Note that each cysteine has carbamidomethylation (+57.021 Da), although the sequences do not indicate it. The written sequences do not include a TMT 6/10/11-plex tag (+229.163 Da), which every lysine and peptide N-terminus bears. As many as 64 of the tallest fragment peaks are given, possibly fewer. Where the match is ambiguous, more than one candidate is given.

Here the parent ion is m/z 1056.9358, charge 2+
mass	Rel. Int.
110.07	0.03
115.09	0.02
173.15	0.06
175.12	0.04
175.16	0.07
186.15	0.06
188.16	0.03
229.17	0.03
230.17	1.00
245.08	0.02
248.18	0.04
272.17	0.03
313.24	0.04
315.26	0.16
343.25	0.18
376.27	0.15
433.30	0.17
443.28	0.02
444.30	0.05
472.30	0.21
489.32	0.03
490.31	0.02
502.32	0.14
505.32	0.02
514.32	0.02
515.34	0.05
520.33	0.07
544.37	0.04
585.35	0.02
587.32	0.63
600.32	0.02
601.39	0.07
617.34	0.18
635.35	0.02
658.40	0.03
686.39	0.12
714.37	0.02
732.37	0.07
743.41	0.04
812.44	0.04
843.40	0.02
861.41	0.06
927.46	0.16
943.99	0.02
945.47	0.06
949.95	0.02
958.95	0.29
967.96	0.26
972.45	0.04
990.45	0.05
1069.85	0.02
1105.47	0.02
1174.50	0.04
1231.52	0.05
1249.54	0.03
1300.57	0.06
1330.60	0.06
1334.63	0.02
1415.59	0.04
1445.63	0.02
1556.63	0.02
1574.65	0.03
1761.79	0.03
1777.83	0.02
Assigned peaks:
m/z 376.27: y1
m/z 433.30: y2
m/z 343.25: b1
m/z 472.30: b2
m/z 587.32: b3
m/z 686.39: b4
m/z 743.41: b5
m/z 502.32: y3-98
m/z 617.34: y4-98
m/z 732.37: y5-98
m/z 861.41: y6-98
m/z 990.45: y7-98
m/z 1105.47: y8-98
m/z 812.44: b6-98
m/z 927.46: b7-98
m/z 1300.57: b10-98
m/z 1415.59: b11-98
m/z 315.26: a1
m/z 444.30: a2
m/z 658.40: a4
m/z 245.08: int ED
m/z 230.17: whole tag
Top candidate: IEDVGS(+79.97)DEEDDS(+79.97)GK
Match confidence: secure, 99%
Mods: phosphorylation on S6 and phosphorylation on S12
Formula: C74[13C]8H133N17[15N]2O41P2
Calculated monoisotopic mass: 2111.8591 Da
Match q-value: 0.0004

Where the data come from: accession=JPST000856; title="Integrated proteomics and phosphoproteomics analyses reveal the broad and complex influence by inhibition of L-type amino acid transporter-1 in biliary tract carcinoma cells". Sample organism: Homo sapiens. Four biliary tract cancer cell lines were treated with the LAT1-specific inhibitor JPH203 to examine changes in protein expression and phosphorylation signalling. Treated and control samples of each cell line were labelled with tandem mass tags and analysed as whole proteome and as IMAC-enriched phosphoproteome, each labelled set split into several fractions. Experimental condition: strain: KKU-055; material: biliary tract cancer cells; extract: IMAC phosphopeptide enrichment. enzyme=trypsin. Analysis was carried out on Q Exactive.